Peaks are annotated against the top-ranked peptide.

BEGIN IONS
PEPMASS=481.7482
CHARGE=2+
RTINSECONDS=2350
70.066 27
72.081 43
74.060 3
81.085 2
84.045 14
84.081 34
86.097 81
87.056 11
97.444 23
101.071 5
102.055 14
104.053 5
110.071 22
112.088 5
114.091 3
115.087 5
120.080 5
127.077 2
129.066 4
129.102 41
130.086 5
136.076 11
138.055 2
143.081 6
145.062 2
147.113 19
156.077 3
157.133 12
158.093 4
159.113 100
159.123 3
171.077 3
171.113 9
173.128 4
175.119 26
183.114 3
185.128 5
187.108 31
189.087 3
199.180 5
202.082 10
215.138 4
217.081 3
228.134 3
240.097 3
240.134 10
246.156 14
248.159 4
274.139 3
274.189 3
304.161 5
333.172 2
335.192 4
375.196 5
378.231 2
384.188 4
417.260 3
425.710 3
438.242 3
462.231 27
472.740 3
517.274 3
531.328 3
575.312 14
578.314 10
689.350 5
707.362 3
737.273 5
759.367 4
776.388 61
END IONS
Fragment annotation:
72.08,imm(V)
84.05,imm(E-H2O)
86.10,imm(L/I)
87.06,imm(N)
102.06,imm(E)
112.09,imm(R-NH3)
158.09,y1-NH3
159.11,a2
175.12,y1
187.11,b2
189.09,int. SE-CO
202.08,int. SN
217.08,int. SE
228.13,int. NL
246.16,y2
274.14,b3
375.20,y3
462.23,y4
472.74,parent-H2O++
575.31,y5
689.35,y6
759.37,y7-NH3
776.39,y7
Peptide candidates:
1) SVSNLSEAR (confident, 99%)
Error: -1.1 ppm
Share of listed intensity explained: 58%
Bond coverage: 7 of 8
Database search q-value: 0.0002
Protein match: Cyclin-dependent kinase-like 5 (Cdkl5, Q3UTQ8)

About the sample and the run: Sample species: Mus musculus. Sample conditions: material: whole brain lysate immunoprecipitate; treatment: control IgG IP; extract: gel plug in-gel tryptic digest. Enzyme used for proteolysis: trypsin. Spectra were recorded on Q Exactive Plus using HCD fragmentation.